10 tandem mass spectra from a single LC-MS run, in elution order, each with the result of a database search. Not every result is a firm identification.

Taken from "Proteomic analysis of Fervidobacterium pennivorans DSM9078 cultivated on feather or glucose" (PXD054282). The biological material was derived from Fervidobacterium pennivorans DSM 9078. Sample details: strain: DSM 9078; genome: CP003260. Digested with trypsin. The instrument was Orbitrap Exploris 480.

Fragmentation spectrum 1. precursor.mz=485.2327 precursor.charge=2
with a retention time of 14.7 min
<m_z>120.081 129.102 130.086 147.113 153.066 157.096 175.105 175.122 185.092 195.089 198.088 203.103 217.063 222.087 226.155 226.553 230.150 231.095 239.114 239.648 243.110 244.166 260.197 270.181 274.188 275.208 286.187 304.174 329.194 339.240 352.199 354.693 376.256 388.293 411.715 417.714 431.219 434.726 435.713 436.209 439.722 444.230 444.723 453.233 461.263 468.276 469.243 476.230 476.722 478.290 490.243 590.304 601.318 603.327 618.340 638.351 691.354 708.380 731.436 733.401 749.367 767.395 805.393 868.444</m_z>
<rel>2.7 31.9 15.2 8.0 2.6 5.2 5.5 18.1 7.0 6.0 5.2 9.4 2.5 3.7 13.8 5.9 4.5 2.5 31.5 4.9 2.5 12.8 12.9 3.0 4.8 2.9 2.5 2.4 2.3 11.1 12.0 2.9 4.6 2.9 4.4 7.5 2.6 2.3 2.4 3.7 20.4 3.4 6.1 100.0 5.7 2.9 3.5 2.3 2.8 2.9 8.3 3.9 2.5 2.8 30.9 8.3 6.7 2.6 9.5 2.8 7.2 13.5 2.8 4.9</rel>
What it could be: {"M[+15.9949]NTEFRR": "90%"}
Matched intensity: 30%; Protein: ABC-type dipeptide/oligopeptide/nickel transport system, permease component (Ferpe_0612, H9UB49); Neutral mass: 968.451 Da
Peak annotations: 120.081 (immonium F); 175.122 (y1); 198.088 (b2-CH4SO); 304.174 (y4++); 354.693 (y5++); 411.715 (y6++); 453.233 (precursor-CH4SO++); 461.263 (y3-NH3); 476.230 (precursor-H2O++); 476.722 (precursor-NH3++); 478.290 (y3); 590.304 (y4-NH3); 691.354 (y5-NH3); 708.380 (y5); 805.393 (y6-NH3)

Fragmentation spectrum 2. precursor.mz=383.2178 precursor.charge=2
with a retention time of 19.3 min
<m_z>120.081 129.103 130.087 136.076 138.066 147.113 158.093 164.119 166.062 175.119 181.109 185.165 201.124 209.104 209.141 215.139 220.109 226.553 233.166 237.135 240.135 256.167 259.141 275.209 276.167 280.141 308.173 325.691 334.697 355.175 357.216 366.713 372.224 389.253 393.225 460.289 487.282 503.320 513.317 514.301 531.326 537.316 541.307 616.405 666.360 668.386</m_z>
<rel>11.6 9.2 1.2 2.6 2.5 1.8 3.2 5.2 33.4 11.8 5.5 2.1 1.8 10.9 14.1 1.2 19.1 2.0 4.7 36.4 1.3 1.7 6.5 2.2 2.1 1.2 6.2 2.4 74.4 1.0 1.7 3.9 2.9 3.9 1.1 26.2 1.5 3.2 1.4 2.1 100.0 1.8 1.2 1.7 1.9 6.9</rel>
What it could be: {"VSGLSFR": "25%"}
Neutral mass: 764.421 Da
Peak annotations: 120.081 (immonium F); 158.093 (y1-NH3); 175.119 (y1); 357.216 (b4); 666.360 (y6)

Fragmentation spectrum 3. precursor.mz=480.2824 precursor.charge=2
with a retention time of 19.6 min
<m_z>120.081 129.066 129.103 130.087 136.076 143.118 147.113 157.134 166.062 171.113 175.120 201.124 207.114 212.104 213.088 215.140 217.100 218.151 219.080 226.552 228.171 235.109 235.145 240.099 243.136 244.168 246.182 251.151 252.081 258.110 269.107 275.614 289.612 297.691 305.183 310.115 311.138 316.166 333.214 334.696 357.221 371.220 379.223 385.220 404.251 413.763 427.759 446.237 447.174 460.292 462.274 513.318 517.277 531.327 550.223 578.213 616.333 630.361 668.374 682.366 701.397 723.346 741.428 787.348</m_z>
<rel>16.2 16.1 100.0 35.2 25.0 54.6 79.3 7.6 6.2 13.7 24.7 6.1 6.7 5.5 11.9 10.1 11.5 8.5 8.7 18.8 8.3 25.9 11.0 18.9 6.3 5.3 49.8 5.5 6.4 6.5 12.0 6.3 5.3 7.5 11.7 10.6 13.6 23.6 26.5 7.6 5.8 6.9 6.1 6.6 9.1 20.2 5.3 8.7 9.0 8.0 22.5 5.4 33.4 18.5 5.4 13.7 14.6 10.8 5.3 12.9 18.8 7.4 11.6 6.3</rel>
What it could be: none found
Neutral mass: 958.550 Da

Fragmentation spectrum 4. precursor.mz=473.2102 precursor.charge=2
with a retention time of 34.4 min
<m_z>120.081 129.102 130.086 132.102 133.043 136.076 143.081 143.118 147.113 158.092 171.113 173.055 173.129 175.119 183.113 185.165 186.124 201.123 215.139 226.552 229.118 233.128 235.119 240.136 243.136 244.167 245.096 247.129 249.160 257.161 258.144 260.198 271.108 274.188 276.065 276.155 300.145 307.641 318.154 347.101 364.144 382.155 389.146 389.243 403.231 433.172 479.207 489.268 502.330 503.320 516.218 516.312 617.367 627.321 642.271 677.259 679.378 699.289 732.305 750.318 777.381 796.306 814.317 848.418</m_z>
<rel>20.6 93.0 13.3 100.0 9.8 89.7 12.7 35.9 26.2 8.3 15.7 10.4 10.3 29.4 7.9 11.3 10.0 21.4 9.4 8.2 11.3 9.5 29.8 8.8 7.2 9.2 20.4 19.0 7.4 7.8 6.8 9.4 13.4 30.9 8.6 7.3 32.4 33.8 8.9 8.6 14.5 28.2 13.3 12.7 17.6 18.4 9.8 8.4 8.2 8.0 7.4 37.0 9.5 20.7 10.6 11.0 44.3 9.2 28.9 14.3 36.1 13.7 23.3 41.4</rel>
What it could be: none found
Neutral mass: 944.406 Da

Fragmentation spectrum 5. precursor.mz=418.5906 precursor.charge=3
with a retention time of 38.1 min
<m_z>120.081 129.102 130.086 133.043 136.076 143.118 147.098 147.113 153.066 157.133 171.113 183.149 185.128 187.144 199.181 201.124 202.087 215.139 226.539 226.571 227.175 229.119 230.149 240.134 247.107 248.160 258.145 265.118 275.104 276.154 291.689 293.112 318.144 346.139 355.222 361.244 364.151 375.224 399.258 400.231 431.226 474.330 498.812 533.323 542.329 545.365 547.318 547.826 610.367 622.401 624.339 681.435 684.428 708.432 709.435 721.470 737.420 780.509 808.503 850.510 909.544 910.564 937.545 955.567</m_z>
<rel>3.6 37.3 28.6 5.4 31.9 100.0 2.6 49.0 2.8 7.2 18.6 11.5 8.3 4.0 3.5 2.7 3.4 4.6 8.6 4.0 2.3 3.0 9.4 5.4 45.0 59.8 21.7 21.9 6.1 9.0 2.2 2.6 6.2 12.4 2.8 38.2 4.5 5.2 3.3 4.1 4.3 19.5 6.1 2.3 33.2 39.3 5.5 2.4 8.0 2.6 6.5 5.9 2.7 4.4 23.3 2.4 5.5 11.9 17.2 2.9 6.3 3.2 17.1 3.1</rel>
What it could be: {"GLSGVRPIVVEK": "85%"}
Matched intensity: 40%; Protein: Histidine ammonia-lyase (Ferpe_0368, H9UAG5); Neutral mass: 1252.750 Da
Peak annotations: 129.102 (y1-H2O); 130.086 (y1-NH3); 143.118 (a2); 147.113 (y1); 171.113 (b2); 230.149 (a3); 240.134 (b3-H2O); 258.145 (b3); 276.154 (y2); 375.224 (y3); 400.231 (int(SGVR)); 498.812 (y9++); 533.323 (y10-H2O++); 542.329 (y10++); 684.428 (y6)
Probably co-isolated: EYALITK [z=2] - 248.160 (y2); 293.112 (b2); 361.244 (y3); 364.151 (b3); 474.330 (y4); 545.365 (y5); 708.432 (y6)

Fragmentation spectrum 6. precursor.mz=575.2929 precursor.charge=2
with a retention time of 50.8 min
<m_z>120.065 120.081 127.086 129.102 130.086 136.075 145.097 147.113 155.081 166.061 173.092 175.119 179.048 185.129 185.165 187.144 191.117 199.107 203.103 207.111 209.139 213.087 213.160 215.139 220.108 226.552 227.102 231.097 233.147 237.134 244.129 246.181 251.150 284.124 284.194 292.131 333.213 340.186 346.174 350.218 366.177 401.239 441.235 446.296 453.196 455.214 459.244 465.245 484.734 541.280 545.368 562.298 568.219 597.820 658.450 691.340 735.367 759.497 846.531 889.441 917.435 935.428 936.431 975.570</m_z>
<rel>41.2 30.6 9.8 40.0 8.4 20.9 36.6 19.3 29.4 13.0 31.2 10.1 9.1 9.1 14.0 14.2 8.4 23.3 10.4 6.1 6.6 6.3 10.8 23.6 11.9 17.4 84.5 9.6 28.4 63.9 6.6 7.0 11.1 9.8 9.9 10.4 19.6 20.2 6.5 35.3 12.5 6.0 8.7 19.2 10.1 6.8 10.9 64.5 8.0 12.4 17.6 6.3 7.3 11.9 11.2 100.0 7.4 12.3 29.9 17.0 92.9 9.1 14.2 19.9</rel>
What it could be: none found
Neutral mass: 1148.571 Da
Several fragments fit a peptide of similar m/z: ATESTLVLSVK [z=2] - 147.113 (y1); 173.092 (b2); 246.181 (y2); 333.213 (y3); 446.296 (y4); 545.368 (y5); 658.450 (y6); 759.497 (y7); 846.531 (y8); 975.570 (y9)

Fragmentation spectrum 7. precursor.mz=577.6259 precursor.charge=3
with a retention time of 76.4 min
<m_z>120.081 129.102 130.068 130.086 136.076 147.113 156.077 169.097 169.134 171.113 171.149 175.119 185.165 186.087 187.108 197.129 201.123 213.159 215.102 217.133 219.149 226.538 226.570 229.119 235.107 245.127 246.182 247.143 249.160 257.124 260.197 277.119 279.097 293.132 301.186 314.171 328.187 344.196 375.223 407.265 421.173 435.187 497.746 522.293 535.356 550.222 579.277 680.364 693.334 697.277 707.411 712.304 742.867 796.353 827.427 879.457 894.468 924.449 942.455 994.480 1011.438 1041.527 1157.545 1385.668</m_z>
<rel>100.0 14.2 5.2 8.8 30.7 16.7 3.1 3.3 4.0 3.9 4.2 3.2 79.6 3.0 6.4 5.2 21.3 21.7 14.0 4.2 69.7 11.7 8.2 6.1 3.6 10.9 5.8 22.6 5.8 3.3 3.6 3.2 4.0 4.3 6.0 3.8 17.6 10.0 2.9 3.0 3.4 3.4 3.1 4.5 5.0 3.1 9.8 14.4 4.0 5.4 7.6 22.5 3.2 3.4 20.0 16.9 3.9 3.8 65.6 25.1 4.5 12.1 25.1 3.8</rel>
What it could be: unassigned
Neutral mass: 1729.856 Da

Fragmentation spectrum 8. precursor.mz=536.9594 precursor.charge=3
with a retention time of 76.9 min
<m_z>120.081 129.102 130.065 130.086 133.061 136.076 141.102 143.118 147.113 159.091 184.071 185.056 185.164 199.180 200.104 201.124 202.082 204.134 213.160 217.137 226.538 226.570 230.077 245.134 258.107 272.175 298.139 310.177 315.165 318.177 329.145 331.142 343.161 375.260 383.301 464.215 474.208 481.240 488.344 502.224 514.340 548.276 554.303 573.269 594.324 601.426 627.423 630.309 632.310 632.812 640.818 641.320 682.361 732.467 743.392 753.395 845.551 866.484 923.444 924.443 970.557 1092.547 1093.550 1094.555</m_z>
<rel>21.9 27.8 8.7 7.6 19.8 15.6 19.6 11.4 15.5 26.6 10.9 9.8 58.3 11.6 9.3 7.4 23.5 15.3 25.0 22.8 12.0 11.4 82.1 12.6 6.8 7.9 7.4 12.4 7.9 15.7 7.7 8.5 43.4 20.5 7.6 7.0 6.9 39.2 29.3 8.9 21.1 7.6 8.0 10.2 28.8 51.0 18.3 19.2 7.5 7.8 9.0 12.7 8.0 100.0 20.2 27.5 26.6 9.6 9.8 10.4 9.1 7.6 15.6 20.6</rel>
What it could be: {"LKASDDIIAQMLYK": "90%"}
Matched intensity: 14%; Protein: Uncharacterized protein (Ferpe_1297, H9UCY1); Neutral mass: 1607.856 Da
Peak annotations: 129.102 (y1-H2O); 130.086 (y1-NH3); 136.076 (immonium Y); 147.113 (y1); 310.177 (y2); 554.303 (y4); 630.309 (b6); 682.361 (y5); 743.392 (b7); 753.395 (y6); 866.484 (y7)

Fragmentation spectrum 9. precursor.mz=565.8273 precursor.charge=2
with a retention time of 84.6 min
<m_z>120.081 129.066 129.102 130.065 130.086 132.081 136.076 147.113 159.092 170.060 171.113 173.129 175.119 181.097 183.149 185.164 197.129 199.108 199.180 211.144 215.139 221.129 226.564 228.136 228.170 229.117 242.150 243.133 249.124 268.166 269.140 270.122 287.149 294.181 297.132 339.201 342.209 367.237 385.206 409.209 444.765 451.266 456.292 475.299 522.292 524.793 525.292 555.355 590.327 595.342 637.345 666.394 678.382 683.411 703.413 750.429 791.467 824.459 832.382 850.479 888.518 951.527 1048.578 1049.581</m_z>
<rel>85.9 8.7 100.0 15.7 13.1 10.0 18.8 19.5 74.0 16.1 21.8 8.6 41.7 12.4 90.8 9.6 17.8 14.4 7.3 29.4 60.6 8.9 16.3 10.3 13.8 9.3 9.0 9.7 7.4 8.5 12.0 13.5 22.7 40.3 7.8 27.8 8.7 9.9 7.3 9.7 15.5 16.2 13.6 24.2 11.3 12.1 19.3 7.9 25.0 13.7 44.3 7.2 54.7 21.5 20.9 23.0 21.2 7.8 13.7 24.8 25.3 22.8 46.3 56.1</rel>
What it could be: {"ELPIGVIDFK": "98%"}
Matched intensity: 34%; Protein: AAA-ATPase-like domain-containing protein (Ferpe_1723, H9UE36); Neutral mass: 1129.640 Da
Peak annotations: 120.081 (immonium F); 129.102 (y1-H2O); 130.086 (y1-NH3); 147.113 (y1); 215.139 (a2); 243.133 (b2); 268.166 (int(PIG)); 294.181 (y2); 385.206 (int(GVID)); 409.209 (y3); 444.765 (y8++); 522.292 (y4); 595.342 (int(PIGVID)); 678.382 (y6); 791.467 (y7); 888.518 (y8)
Probably co-isolated: LTKDGGMEIIWYLR [z=3] - 175.119 (y1); 451.266 (y3); 637.345 (y4); 750.429 (y5); 832.382 (b8)

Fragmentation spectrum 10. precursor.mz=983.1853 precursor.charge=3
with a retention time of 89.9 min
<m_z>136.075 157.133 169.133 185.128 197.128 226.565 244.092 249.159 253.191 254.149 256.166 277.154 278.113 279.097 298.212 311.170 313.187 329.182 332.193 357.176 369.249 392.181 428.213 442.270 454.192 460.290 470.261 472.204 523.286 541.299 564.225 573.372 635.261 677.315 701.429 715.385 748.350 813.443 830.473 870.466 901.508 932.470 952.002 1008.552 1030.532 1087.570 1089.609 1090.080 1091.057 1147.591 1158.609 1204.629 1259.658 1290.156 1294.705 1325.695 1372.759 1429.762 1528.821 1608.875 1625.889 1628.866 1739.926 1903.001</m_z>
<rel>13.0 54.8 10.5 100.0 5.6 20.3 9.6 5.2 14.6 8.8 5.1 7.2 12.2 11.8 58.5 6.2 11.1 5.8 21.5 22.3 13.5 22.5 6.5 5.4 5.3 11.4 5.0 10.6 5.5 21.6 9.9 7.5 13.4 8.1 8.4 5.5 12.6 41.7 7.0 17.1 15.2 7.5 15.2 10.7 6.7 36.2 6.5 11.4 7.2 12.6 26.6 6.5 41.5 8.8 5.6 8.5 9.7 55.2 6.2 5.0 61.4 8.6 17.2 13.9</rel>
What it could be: none found
Neutral mass: 2946.534 Da